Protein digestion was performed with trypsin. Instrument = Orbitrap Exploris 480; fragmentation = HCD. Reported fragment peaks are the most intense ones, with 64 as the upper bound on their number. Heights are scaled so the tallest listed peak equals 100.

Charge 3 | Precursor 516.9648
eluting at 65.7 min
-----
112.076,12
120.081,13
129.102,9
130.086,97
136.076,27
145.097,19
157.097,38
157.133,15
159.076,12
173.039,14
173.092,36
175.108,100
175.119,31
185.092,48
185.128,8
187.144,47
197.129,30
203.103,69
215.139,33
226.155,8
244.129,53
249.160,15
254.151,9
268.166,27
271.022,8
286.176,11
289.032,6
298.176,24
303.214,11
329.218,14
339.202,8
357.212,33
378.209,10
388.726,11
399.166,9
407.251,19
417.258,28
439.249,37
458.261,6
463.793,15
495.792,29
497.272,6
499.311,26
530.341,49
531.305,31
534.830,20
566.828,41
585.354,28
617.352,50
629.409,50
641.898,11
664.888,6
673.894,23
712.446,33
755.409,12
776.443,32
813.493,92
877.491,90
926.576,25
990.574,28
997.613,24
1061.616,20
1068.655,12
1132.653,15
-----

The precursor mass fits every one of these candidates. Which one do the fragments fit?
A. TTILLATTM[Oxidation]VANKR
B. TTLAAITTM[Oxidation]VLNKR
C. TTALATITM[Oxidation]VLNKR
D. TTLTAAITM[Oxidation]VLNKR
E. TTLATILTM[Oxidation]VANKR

It is D, TTLTAAITM[Oxidation]VLNKR.

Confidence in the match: 99%
Labelled peaks:
- y1, 175.119
- y2, 303.214
- y3, 417.258
- y4, 530.341
- y5, 629.409
- y6, 776.443
- y6^2, 388.726
- y7, 877.491
- y7^2, 439.249
- y8, 990.574
- y8^2, 495.792
- y9, 1061.616
- y9^2, 531.305
- y10, 1132.653
- y10^2, 566.828
- y11^2, 617.352
- y12^2, 673.894
- b2, 203.103
- y6-64, 712.446
- y7-64, 813.493
- y7-64^2, 407.251
- y8-64, 926.576
- y8-64^2, 463.793
- y9-64, 997.613
- y9-64^2, 499.311
- y10-64, 1068.655
- y10-64^2, 534.830
- y11-64^2, 585.354
- y12-64^2, 641.898
- y12-18^2, 664.888
- b2-18, 185.092
- b3-18, 298.176
- a2, 175.108
- int(TA-28), 145.097
- int(AI-28), 157.133
- int(TA), 173.092
- int(AI), 185.128
- int(TL-28), 187.144
- int(TL-18), 197.129
- int(TL), 215.139
- int(TAA), 244.129
- int(LTA-18), 268.166
- int(LTA), 286.176
- int(LTAA), 357.212